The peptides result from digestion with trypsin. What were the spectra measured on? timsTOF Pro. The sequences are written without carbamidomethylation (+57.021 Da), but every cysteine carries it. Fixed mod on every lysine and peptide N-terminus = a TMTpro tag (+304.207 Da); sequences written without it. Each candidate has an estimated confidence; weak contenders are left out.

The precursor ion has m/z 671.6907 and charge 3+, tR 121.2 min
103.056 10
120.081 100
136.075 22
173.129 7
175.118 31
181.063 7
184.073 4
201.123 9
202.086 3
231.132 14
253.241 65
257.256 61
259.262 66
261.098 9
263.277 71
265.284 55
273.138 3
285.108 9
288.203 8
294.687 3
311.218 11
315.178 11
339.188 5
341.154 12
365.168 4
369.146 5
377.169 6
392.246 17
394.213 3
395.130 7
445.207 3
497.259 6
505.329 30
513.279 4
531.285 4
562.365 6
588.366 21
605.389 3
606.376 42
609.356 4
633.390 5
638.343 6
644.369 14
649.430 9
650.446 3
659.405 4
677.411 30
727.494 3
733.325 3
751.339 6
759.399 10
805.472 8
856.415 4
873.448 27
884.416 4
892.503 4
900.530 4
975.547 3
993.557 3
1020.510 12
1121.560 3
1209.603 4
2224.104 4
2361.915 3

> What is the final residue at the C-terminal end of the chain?
Arginine, written R.

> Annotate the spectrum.
175.118 [y1 +R], 288.203 [y2 +L], 531.285 [y4 +QD], 644.369 [y5 +L], 759.399 [y6 +D], 873.448 [y7 +N], 1020.510 [y8 +F], 1121.560 [y9 +T], 392.246 [b1 +S], 505.329 [b2 +I], 606.376 [b3 +T], 677.411 [b4 +A], 805.472 [b5 +Q], 892.503 [b6 +S], 993.557 [b7 +T], 513.279 [y4-H2O], 856.415 [y7-NH3], 588.366 [b3-H2O], 659.405 [b4-H2O], 975.547 [b7-H2O], 120.081 [F immonium]

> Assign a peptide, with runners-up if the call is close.
SITAQSTFNDLQDLR (0.99)

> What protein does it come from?
small monomeric GTPase (Rap1a, G3IBI0), residues 83 to 97; the same sequence is also encoded elsewhere (other genes: 1).

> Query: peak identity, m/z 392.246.
You are looking at b1 at m/z 392.246, which corresponds to the first residue (S), charge 1+.

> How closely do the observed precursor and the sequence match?
Since the calculated m/z is 671.6906, the error works out to +0.2 ppm.

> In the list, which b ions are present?
b1, b2, b3, b4, b5, b6 and b7.